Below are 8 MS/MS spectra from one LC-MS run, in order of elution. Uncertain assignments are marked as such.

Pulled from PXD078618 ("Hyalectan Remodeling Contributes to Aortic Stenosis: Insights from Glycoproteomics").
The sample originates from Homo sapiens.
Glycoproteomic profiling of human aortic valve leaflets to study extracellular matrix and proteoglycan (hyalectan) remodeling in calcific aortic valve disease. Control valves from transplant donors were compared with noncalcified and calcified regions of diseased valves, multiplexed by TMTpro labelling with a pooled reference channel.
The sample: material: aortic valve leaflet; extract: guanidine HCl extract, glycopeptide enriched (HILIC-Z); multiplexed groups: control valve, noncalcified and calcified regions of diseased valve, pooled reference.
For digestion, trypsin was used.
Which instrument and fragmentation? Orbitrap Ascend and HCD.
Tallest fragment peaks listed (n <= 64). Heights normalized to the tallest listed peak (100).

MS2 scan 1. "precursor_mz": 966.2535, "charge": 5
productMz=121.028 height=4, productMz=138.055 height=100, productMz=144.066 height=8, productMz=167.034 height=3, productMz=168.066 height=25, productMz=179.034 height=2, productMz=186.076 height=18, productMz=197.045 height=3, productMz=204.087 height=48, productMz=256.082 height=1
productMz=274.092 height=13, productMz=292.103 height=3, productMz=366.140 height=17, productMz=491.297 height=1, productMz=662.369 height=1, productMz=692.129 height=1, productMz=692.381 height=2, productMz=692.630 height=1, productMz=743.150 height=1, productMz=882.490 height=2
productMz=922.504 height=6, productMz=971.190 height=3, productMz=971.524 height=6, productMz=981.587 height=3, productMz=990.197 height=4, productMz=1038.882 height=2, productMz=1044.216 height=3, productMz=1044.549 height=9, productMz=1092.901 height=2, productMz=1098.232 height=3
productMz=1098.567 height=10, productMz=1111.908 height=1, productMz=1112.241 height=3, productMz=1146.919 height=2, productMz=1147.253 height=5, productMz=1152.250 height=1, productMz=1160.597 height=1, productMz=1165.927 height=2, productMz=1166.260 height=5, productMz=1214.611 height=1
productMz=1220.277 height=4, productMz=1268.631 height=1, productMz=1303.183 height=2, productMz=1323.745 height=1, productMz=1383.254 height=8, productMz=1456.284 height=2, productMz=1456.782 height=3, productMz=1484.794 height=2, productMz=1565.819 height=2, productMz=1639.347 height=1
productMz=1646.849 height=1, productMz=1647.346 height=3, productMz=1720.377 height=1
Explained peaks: no ion series assigned
Sequence: no peptide assigned
Measured neutral mass: 4826.231 Da

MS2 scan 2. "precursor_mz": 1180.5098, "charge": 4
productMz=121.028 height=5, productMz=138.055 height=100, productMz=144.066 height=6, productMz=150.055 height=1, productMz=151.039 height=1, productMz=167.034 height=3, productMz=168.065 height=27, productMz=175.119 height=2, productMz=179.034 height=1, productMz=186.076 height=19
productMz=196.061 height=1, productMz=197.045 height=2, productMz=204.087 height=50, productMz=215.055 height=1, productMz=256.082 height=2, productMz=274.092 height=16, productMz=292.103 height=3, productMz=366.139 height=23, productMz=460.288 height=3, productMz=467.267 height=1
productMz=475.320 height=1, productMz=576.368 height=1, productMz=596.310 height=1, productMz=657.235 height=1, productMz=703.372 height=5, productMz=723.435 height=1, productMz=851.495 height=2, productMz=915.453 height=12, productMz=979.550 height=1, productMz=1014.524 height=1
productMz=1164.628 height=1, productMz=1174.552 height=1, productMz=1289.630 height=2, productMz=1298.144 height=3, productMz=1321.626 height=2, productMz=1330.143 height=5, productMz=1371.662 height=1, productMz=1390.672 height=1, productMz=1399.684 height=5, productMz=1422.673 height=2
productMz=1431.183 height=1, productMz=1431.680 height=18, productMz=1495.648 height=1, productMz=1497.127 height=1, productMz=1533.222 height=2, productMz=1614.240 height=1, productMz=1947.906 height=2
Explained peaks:
- y1, 175.119
- y4, 460.288
- y6, 703.372
- y8, 915.453
- y9, 1014.524
- y10, 1174.552
- y13, 1495.648
- b2, 475.320
- b3, 576.368
- b4, 723.435
- b5, 851.495
- b6, 979.550
- b8, 1164.628
- ox HexNAc fragment, 138.055
- ox HexNAc fragment, 144.066
- ox HexNAc-2H2O, 168.065
- ox HexNAc-H2O, 186.076
- ox HexNAc, 204.087
- ox NeuAc-H2O, 274.092
- ox NeuAc, 292.103
- ox HexHexNAc, 366.139
- ox HexHexNAcNeuAc, 657.235
- Y0 2+, 1330.143
- Y1 2+, 1431.680
- Y2 2+, 1533.222
- Y3 2+, 1614.240
Sequence: [+304.2071]-GLTFQQNASSM[+15.9949]C[+57.0215]VPDQDTAIR, glycosylated (about 2060 Da of glycan, composition uncertain)
Confidence in the match: strong
Lower-ranked matches: none close
Measured neutral mass: 4718.010 Da

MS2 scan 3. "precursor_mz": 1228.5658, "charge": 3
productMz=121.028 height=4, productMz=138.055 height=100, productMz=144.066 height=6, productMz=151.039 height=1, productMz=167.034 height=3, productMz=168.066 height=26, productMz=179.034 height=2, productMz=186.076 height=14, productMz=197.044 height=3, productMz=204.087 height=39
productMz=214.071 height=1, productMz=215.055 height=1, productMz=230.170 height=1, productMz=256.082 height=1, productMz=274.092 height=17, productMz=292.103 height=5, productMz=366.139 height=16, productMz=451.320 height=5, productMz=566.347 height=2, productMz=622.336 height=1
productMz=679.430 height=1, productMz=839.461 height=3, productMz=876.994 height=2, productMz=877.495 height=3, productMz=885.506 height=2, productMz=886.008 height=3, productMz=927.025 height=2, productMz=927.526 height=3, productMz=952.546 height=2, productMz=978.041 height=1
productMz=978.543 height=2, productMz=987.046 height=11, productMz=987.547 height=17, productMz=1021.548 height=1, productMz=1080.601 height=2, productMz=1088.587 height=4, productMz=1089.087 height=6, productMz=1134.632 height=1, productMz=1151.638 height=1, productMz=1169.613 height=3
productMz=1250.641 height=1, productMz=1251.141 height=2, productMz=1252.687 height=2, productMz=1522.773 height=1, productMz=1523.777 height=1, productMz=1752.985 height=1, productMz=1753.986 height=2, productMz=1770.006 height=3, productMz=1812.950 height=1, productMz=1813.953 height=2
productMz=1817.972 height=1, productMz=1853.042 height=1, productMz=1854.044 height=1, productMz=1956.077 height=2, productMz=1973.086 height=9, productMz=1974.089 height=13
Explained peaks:
- y1, 451.320
- y2, 566.347
- y3, 679.430
- y4, 839.461
- y5, 952.546
- y6, 1080.601
- y7, 1151.638
- y8, 1252.687
- ox HexNAc fragment, 138.055
- ox HexNAc fragment, 144.066
- ox HexNAc-2H2O, 168.066
- ox HexNAc-H2O, 186.076
- ox HexNAc, 204.087
- ox NeuAc-H2O, 274.092
- ox NeuAc, 292.103
- ox HexHexNAc, 366.139
- Y0 2+, 885.506
- Y1 2+, 987.046
- Y2 2+, 1088.587
- Y3 2+, 1169.613
- Y4 2+, 1250.641
- Y0, 1770.006
- Y1, 1973.086
- Y0 2+ iso1, 886.008
- Y1 2+ iso1, 987.547
- Y2 2+ iso1, 1089.087
- Y4 2+ iso1, 1251.141
- Y1 iso1, 1974.089
Sequence: [+304.2071]-N[+1913.6770]VTAQIC[+57.0215]IDK[+304.2071]
Confidence in the match: strong
Lower-ranked matches: none close
Intensity explained: 87%; Source protein: Collagen alpha-1(VI) chain (COL6A1, P12109); Measured neutral mass: 3682.676 Da

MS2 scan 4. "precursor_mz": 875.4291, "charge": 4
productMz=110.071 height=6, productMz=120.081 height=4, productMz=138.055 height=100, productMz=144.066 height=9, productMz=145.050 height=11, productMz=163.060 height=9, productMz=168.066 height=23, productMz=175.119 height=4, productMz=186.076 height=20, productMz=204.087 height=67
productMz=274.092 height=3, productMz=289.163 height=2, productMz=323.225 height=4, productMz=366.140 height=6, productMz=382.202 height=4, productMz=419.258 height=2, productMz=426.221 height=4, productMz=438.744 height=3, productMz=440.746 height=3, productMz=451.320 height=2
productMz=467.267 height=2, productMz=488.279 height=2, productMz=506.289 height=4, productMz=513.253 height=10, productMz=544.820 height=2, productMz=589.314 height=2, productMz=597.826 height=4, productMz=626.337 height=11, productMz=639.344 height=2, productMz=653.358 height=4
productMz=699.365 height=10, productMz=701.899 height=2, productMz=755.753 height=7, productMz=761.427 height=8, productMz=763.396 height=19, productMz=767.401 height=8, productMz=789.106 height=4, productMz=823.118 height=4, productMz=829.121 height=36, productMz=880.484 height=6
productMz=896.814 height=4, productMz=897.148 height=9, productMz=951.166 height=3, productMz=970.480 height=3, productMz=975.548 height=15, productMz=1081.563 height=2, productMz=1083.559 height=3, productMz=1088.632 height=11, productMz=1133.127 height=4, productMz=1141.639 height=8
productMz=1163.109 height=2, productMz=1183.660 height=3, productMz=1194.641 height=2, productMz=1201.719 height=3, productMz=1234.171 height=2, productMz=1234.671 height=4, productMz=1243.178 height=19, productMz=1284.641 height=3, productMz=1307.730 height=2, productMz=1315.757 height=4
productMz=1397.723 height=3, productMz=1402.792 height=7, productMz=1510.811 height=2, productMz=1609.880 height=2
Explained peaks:
- y1, 175.119
- y2, 289.163
- y3, 426.221
- y4, 513.253
- y5, 626.337
- y6, 763.396
- y6 2+, 382.202
- y7 2+, 438.744
- y8, 975.548
- y8 2+, 488.279
- y9, 1088.632
- y9 2+, 544.820
- y10, 1201.719
- y11, 1315.757
- y12, 1402.792
- y12 2+, 701.899
- b1, 419.258
- b2, 506.289
- b3, 653.358
- b4, 767.401
- b5, 880.484
- b7, 1081.563
- b8, 1194.641
- b9, 1307.730
- ox HexNAc fragment, 138.055
- ox HexNAc fragment, 144.066
- ox HexNAc-2H2O, 168.066
- ox HexNAc-H2O, 186.076
- ox HexNAc, 204.087
- ox HexHexNAc, 366.140
- Y0 3+, 761.427
- Y1 3+, 829.121
- Y2 3+, 896.814
- Y0 2+, 1141.639
- Y1 2+, 1243.178
- Imm-H, 110.071
- Imm-F, 120.081
- Y2 3+ iso1, 897.148
Sequence: [+304.2071]-NSFNISNLLVLHLSHNR with an N-glycan of about 1216 Da, composition not settled
Confidence in the match: strong
Lower-ranked matches: none close
Measured neutral mass: 3497.687 Da

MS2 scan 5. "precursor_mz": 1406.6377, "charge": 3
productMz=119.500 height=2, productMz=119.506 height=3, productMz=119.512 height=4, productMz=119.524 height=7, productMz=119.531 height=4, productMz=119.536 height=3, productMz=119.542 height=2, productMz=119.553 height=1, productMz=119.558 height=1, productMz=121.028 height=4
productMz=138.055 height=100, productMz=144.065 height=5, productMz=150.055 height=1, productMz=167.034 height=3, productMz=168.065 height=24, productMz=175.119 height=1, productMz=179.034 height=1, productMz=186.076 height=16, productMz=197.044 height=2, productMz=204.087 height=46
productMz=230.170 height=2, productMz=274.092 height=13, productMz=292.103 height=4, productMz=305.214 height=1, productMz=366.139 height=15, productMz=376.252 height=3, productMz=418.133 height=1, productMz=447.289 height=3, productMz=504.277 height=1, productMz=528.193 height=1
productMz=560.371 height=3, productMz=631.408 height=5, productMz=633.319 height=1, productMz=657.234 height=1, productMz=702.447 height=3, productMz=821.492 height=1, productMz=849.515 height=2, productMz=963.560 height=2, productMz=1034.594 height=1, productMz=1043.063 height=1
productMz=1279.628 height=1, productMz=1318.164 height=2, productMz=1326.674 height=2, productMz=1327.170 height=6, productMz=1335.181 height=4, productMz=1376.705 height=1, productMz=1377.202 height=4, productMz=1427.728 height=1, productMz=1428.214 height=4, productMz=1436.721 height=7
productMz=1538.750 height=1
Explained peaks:
- y1, 175.119
- y4, 504.277
- y5, 633.319
- y11, 1279.628
- b1, 376.252
- b2, 447.289
- b3, 560.371
- b4, 631.408
- b5, 702.447
- b6, 849.515
- b7, 963.560
- b8, 1034.594
- ox HexNAc fragment, 138.055
- ox HexNAc fragment, 144.065
- ox HexNAc-2H2O, 168.065
- ox HexNAc-H2O, 186.076
- ox HexNAc, 204.087
- ox NeuAc-H2O, 274.092
- ox NeuAc, 292.103
- ox HexHexNAc, 366.139
- ox Hex2HexNAc, 528.193
- ox HexHexNAcNeuAc, 657.234
- Y0 2+, 1335.181
- Y1 2+, 1436.721
- tag ion, 305.214
Sequence: [+304.2071]-AALAAFNAQNN[+1548.5448]GSNFQLEEISR
Confidence in the match: strong
Lower-ranked matches: none close
Intensity explained: 80%; Source protein: Alpha-2-HS-glycoprotein (AHSG, P02765); Measured neutral mass: 4216.891 Da

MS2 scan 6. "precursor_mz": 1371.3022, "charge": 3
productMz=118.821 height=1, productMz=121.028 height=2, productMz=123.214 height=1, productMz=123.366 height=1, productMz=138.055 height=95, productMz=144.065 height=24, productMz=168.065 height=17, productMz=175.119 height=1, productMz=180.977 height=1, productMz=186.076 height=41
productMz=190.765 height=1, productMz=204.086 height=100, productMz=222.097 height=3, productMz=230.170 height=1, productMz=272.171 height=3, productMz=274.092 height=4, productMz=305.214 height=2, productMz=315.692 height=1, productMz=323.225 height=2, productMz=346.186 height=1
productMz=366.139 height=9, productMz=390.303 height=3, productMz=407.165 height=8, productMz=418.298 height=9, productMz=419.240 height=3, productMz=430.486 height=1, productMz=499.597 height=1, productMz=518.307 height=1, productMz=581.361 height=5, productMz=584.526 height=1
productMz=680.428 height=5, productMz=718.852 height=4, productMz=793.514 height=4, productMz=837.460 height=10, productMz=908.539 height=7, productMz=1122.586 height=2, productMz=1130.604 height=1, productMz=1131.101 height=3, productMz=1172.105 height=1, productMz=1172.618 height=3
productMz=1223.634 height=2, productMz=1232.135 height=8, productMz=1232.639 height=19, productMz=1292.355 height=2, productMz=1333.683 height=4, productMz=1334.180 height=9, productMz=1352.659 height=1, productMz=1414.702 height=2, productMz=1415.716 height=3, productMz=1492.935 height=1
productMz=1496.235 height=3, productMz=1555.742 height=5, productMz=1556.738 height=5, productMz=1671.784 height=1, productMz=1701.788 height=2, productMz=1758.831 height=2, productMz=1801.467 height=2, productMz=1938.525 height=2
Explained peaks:
- y1, 175.119
- y2, 272.171
- y3, 419.240
- y4, 518.307
- y7, 837.460
- y12, 1352.659
- b1, 418.298
- b2, 581.361
- b3, 680.428
- b4, 793.514
- b5, 908.539
- a1, 390.303
- ox HexNAc fragment, 138.055
- ox HexNAc fragment, 144.065
- ox HexNAc-2H2O, 168.065
- ox HexNAc-H2O, 186.076
- ox HexNAc, 204.086
- ox HexHexNAc, 366.139
- Y0 2+, 1130.604
- Y1 2+, 1232.135
- Y2 2+, 1333.683
- Y3 2+, 1414.702
- tag ion, 305.214
- Y0 2+ iso1, 1131.101
- Y1 2+ iso1, 1232.639
- Y2 2+ iso1, 1334.180
Sequence: [+304.2071]-IYVLDGTQNDTAFVFPR plus an N-glycan near 1851 Da; its composition is open, taking the precursor as the M+1 isotope peak
Confidence in the match: strong
Lower-ranked matches: none close
Measured neutral mass: 4110.885 Da

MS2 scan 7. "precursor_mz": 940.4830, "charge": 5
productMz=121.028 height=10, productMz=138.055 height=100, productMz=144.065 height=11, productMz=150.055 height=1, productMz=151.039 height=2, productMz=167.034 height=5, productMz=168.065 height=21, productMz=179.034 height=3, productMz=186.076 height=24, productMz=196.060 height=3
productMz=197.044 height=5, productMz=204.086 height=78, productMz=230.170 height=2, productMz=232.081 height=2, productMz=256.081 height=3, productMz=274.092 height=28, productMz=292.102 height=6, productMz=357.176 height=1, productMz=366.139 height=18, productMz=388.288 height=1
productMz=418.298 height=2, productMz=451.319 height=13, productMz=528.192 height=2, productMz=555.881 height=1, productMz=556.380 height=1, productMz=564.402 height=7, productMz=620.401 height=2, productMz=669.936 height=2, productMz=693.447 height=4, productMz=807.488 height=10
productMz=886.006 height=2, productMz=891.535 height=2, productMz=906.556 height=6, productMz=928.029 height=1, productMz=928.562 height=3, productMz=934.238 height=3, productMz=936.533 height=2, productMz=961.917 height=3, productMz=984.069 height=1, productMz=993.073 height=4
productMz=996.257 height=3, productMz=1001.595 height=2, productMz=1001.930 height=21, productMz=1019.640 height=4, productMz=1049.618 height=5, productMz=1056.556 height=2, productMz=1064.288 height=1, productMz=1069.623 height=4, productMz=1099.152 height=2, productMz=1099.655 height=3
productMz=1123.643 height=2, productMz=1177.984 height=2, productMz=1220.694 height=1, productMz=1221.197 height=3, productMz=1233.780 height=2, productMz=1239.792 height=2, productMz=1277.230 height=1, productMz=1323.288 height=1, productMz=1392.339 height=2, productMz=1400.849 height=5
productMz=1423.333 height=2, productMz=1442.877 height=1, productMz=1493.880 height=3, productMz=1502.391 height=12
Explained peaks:
- y1, 451.319
- y2, 564.402
- y3, 693.447
- y4, 807.488
- y5, 906.556
- y6, 1019.640
- y8, 1233.780
- b1, 418.298
- b4 2+, 555.881
- b5, 1239.792
- b5 2+, 620.401
- b6 2+, 669.936
- b10 2+, 891.535
- ox HexNAc fragment, 138.055
- ox HexNAc fragment, 144.065
- ox HexNAc-2H2O, 168.065
- ox HexNAc-H2O, 186.076
- ox HexNAc, 204.086
- ox NeuAc-H2O, 274.092
- ox NeuAc, 292.102
- ox HexHexNAc, 366.139
- ox Hex2HexNAc, 528.192
- Y0 3+, 934.238
- Y1 3+, 1001.930
- Y2 3+, 1069.623
- Y3 3+, 1123.643
- Y0 2+, 1400.849
- Y1 2+, 1502.391
- internal-NEL, 357.176
- b4 2+ iso1, 556.380
Sequence: [+304.2071]-IFLK[+304.2071]EVN[+1897.6821]DTLLVNELK[+304.2071]
Confidence in the match: strong
Lower-ranked matches: none close
Intensity explained: 82%; Source protein: Periostin (POSTN, Q15063); Measured neutral mass: 4697.379 Da

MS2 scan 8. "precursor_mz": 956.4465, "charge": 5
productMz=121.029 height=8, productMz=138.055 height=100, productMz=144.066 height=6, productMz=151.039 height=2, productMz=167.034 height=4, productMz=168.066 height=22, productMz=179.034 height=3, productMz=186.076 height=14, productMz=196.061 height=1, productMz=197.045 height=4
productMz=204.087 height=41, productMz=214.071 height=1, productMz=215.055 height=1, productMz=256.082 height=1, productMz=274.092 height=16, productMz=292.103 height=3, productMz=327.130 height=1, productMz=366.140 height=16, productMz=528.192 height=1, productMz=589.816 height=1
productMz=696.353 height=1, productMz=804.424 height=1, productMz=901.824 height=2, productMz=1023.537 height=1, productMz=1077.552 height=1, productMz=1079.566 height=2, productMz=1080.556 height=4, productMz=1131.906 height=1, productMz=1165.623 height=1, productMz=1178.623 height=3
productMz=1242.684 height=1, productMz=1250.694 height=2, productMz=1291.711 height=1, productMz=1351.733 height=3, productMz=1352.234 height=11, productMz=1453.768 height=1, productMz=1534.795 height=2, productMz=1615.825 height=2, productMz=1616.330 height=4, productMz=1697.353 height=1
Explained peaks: no ion series assigned
Sequence: not identified
Measured neutral mass: 4777.196 Da